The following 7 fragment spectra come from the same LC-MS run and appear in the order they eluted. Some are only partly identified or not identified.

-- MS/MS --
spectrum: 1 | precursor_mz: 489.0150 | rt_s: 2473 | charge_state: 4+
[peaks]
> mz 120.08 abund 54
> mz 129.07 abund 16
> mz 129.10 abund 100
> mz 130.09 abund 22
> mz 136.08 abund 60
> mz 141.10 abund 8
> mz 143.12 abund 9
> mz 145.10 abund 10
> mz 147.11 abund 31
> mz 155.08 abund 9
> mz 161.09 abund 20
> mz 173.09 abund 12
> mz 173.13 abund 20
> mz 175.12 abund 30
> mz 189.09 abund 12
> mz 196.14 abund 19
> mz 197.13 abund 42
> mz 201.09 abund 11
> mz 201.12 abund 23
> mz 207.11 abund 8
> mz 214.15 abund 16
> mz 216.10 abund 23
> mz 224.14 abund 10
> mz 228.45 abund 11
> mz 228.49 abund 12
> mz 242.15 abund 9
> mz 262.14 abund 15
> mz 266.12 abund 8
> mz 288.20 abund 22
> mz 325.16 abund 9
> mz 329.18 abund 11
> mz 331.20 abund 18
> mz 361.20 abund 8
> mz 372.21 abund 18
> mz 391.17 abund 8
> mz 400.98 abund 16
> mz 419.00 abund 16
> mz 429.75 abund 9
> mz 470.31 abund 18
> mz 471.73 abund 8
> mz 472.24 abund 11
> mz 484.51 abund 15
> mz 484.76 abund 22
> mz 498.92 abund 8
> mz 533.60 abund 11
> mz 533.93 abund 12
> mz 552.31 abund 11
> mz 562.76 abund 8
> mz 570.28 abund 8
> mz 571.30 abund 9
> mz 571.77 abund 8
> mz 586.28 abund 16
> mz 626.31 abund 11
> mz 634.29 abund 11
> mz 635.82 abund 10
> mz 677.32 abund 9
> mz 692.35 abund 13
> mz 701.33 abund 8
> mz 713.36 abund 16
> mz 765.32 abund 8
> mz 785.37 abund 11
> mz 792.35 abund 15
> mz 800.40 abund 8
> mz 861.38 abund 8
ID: QILSQLKEATQSHQVDK (99%)
Bond coverage: 11 of 16 | Species: Homo sapiens | Observed mass: 1952.031 Da
What each peak is: 129.10 is y1-H2O | 147.11 is y1 | 484.76 is precursor-NH3 4+ | 130.09 is y1-NH3 | 214.15 is a2 | 713.36 is y6 | 262.14 is y2 | 484.51 is precursor-H2O 4+ | 692.35 is y12 2+ | 533.93 is y14 3+ isotope | 329.18 is internal-LSQ | 472.24 is y4-NH3 | 552.31 is b5-H2O | 626.31 is y5 | 533.60 is y14 3+ | 635.82 is y11 2+ | 224.14 is b2-H2O | 571.30 is y15 3+ | 242.15 is b2 | 361.20 is y3 | 562.76 is y10-H2O 2+ | 471.73 is y8 2+ | 571.77 is y10 2+

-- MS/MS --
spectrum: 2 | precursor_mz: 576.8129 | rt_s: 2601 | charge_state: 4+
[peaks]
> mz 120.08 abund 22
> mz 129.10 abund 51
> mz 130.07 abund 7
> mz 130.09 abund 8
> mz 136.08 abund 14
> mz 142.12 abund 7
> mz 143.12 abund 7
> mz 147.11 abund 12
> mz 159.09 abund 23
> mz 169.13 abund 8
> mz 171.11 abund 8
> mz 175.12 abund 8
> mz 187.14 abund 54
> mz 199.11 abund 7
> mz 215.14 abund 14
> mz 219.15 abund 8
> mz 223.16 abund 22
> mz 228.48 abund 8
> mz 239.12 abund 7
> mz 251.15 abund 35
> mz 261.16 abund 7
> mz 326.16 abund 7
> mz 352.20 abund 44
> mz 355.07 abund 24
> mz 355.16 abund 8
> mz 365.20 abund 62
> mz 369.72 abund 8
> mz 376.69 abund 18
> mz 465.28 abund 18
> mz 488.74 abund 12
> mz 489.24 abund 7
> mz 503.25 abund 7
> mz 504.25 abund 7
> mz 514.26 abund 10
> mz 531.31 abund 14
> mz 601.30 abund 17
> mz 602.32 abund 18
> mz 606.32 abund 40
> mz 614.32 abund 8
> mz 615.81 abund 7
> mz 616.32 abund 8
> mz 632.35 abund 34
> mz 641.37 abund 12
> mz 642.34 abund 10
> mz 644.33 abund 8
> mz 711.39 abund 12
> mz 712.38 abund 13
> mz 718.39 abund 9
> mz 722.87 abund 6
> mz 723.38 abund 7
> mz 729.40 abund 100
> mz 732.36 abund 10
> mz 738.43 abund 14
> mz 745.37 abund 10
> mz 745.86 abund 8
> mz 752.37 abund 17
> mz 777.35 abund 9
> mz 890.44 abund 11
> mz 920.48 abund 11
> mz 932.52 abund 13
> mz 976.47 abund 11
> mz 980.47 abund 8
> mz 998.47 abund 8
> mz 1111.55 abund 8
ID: TIHLPEQLKEDGTLPTNNRK (90%)
Bond coverage: 7 of 19 | Species: Homo sapiens | Observed mass: 2303.222 Da
What each peak is: 729.40 is y6 | 365.20 is y6 2+ | 187.14 is a2 | 129.10 is y1-H2O | 352.20 is b3 | 251.15 is internal-IH | 632.35 is y5 | 223.16 is internal-IH-CO | 465.28 is b4 | 215.14 is b2 | 932.52 is b8 | 712.38 is y6-NH3 | 147.11 is y1 | 711.39 is y6-H2O | 920.48 is y16 2+ | 130.09 is y1-NH3 | 171.11 is internal-PT-CO | 644.33 is b11-NH3 2+ | 723.38 is b13-H2O 2+ isotope | 199.11 is internal-PT | 722.87 is b13-H2O 2+

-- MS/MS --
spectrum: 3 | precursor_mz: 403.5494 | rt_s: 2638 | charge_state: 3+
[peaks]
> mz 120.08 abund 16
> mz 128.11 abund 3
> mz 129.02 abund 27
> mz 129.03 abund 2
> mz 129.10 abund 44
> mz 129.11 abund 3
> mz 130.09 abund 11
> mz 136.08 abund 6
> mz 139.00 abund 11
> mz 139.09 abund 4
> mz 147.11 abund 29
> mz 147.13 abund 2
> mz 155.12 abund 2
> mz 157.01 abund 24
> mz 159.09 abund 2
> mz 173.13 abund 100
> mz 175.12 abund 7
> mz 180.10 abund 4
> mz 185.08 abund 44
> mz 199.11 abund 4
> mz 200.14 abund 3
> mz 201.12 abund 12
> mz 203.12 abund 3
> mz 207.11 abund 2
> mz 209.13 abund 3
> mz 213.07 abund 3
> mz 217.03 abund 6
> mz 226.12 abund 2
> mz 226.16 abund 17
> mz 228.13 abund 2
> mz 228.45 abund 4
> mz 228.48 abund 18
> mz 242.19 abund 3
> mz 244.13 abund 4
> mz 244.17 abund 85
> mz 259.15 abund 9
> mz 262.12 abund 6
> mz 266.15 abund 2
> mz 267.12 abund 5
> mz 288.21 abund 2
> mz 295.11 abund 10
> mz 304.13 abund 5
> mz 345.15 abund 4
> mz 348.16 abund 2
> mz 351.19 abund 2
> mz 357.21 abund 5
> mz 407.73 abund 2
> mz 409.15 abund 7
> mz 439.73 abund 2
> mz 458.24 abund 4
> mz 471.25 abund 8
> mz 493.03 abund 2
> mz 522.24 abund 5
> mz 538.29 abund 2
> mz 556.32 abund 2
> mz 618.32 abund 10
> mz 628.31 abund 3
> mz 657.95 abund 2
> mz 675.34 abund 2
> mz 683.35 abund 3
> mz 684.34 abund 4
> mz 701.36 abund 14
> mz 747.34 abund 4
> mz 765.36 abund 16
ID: SIM[+15.9949]FNLKDPK (45%); alternatively SLM[+15.9949]FNLKDPK (45%)
Mass alone cannot separate the I and L versions.
Observed mass: 1207.626 Da
What each peak is (best match): 173.13 is a2 | 244.17 is y2 | 129.10 is y1-H2O | 147.11 is y1 | 226.16 is y2-H2O | 120.08 is immonium F | 201.12 is b2 | 130.09 is y1-NH3 | 409.15 is internal-M[+15.9949]FN | 357.21 is internal-LKD | 522.24 is internal-IM[+15.9949]FN | 180.10 is y3 2+ | 348.16 is b3

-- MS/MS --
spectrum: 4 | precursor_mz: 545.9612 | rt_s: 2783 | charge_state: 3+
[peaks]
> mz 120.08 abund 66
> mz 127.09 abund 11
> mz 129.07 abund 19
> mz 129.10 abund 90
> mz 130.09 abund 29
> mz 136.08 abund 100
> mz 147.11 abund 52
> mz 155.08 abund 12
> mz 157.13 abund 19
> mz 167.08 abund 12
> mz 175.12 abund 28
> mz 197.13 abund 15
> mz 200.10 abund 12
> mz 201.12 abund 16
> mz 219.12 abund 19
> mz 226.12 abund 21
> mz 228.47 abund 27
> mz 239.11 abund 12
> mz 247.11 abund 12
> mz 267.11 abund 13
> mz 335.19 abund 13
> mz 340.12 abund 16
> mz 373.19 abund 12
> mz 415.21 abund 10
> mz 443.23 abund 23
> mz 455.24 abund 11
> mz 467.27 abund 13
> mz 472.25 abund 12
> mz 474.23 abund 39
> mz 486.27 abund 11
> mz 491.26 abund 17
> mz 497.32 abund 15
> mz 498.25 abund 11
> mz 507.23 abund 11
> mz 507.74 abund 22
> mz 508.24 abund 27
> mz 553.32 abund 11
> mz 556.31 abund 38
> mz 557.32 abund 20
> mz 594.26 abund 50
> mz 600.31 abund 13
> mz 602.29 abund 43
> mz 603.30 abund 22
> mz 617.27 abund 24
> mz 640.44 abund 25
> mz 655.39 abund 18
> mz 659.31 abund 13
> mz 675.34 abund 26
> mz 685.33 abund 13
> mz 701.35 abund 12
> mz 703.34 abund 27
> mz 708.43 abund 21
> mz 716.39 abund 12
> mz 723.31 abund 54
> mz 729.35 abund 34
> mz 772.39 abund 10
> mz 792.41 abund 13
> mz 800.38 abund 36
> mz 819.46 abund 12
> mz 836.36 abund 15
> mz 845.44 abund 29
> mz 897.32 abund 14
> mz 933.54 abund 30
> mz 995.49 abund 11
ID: RTSEQTPQFLLSTK (99%)
Bond coverage: 7 of 13 | Species: Homo sapiens | Observed mass: 1634.862 Da
What each peak is: 129.10 is y1-H2O | 120.08 is immonium F | 147.11 is y1 | 602.29 is b5 | 474.23 is b4 | 800.38 is b7 | 933.54 is y8 | 130.09 is y1-NH3 | 703.34 is b6 | 675.34 is a6 | 708.43 is y6 | 467.27 is y8 2+ | 335.19 is y3 | 685.33 is b6-H2O | 373.19 is internal-PQF | 819.46 is y7-NH3 | 772.39 is a7
Likely also present: KENALVQM[+15.9949]ADGNQAQLAMSHLNGHK (5+), giving 443.23 is b4 | 455.24 is y4 | 556.31 is b5 | 792.41 is y7

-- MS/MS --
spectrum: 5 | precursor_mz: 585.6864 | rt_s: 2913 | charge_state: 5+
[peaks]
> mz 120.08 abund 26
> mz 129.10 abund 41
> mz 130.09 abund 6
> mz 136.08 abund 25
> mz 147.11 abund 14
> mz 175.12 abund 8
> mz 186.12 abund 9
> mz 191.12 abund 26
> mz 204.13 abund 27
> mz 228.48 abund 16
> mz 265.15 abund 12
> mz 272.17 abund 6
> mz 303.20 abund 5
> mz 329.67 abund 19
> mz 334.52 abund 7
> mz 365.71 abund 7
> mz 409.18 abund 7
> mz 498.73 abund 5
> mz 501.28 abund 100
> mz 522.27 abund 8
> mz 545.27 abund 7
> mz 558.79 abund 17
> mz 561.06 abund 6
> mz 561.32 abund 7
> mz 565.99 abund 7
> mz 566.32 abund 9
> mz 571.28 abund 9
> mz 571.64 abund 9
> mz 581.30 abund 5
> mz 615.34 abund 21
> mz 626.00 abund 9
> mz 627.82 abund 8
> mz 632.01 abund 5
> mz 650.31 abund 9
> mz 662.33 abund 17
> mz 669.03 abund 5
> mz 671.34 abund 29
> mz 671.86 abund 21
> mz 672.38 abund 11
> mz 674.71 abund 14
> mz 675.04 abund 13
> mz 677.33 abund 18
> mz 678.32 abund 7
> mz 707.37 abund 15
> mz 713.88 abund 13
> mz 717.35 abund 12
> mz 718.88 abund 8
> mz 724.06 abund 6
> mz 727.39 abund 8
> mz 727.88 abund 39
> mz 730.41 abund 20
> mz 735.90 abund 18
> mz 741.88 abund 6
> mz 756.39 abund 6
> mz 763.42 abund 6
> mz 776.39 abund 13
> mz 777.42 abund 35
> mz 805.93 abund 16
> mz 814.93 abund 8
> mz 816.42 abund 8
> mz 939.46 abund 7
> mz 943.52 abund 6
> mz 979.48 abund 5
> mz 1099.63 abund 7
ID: HAAELQAQEGLSNDGETMVNVPHIHAR (60%); alternatively other (40%)
Observed mass: 2923.396 Da
What each peak is: 730.41 is y6 | 522.27 is b5 | 175.12 is y1 | 365.71 is y6 2+ | 409.18 is b4 | 943.52 is y8

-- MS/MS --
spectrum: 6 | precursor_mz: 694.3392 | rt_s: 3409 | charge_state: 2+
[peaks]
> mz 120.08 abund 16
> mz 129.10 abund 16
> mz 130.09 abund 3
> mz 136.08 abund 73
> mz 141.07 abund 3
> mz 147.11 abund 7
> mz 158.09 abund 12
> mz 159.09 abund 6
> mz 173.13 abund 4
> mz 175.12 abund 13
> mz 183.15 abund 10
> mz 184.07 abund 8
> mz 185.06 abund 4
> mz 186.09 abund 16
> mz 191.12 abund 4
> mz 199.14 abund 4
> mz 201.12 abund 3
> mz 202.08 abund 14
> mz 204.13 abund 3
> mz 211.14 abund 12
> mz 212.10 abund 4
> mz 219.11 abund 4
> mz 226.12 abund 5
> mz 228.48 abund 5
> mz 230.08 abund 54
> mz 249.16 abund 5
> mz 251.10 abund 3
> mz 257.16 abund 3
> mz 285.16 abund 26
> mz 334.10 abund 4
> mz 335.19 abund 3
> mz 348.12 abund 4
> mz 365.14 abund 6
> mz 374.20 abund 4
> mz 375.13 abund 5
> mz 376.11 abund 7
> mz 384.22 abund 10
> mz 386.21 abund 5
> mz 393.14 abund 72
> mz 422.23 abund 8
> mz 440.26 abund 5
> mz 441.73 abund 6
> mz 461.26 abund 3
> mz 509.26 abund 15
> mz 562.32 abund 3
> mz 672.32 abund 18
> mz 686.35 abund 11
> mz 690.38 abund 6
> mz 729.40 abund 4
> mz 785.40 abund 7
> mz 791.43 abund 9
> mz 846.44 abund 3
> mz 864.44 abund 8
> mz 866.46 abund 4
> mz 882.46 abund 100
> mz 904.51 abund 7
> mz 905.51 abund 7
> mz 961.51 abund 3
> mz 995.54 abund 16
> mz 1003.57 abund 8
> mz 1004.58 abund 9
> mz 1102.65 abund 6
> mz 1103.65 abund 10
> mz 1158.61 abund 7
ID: NDYLPLYSSSTK (99%)
Bond coverage: 9 of 11 | Species: Homo sapiens | Observed mass: 1386.664 Da
What each peak is: 882.46 is y8 | 136.08 is immonium Y | 393.14 is b3 | 230.08 is b2 | 672.32 is y6 | 129.10 is y1-H2O | 995.54 is y9 | 509.26 is y5 | 202.08 is a2 | 211.14 is internal-LP | 183.15 is internal-LP-CO | 864.44 is y8-H2O | 422.23 is y4 | 376.11 is b3-NH3 | 1158.61 is y10 | 785.40 is y7 | 147.11 is y1 | 365.14 is a3 | 441.73 is y8 2+ | 375.13 is b3-H2O | 335.19 is y3 | 251.10 is internal-YS | 130.09 is y1-NH3

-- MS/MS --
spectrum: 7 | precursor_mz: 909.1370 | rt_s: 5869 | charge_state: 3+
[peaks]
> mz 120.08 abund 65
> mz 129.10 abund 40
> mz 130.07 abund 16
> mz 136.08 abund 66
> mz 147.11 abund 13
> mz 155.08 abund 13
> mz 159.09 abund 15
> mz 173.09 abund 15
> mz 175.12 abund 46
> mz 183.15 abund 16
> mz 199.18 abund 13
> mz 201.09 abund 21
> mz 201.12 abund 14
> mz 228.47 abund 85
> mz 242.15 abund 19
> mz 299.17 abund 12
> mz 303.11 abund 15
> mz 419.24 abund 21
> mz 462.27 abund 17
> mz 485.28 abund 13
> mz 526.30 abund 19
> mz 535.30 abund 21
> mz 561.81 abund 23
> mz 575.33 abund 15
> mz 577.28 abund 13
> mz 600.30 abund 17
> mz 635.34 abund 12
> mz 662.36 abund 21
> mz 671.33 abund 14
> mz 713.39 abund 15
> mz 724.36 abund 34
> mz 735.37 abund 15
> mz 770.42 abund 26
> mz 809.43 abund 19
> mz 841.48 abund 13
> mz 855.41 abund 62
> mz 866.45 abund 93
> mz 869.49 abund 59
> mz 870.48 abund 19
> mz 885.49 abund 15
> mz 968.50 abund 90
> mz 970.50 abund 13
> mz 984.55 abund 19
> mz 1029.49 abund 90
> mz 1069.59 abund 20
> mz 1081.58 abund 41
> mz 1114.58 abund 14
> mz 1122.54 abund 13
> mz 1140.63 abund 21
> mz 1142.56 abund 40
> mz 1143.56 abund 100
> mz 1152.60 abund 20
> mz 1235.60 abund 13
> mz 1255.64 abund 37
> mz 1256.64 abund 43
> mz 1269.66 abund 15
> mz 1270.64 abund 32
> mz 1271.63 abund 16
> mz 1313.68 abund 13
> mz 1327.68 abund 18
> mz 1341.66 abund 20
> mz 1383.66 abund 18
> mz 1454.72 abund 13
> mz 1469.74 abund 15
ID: NRTIDIGVVTAEEALNYGFSGVMLR (99%)
Bond coverage: 18 of 24 | Species: Homo sapiens | Observed mass: 2724.389 Da
What each peak is: 1143.56 is y10 | 866.45 is y8 | 1029.49 is y9 | 136.08 is immonium Y | 120.08 is immonium F | 869.49 is b8 | 175.12 is y1 | 1256.64 is y11 | 770.42 is b7 | 561.81 is b11-H2O 2+ | 662.36 is y6 | 1140.63 is b11 | 419.24 is y3 | 535.30 is b10 2+ | 201.09 is internal-AE | 1069.59 is b10 | 809.43 is y7 | 526.30 is b10-H2O 2+ | 1327.68 is y12 | 600.30 is b5 | 173.09 is internal-TA | 713.39 is b6 | 1469.74 is b14 | 575.33 is y5 | 1269.66 is b12 | 735.37 is b14 2+ | 201.12 is internal-VT | 155.08 is internal-TA-H2O | 485.28 is b4 | 841.48 is a8 | 299.17 is internal-ALN | 635.34 is b12 2+

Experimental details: Sample from Homo sapiens. Pull-down of endogenously NeonGreen-tagged DNA polymerase theta (Polθ) from nuclear extracts of HEK-293T knock-in cells to identify its binding partners, compared with the same beads incubated in extracts of untagged parental HEK cells. The study addresses how Polθ repairs DNA double-strand breaks in mitosis and interacts with homologous recombination proteins; three independent experiments were analysed. Conditions of this sample: strain: HEK-293T; material: nuclear extract; extract: mNeonGreen-Trap immunoprecipitation. Enzyme: trypsin. The instrument was Orbitrap Exploris 480, and the fragmentation method was HCD.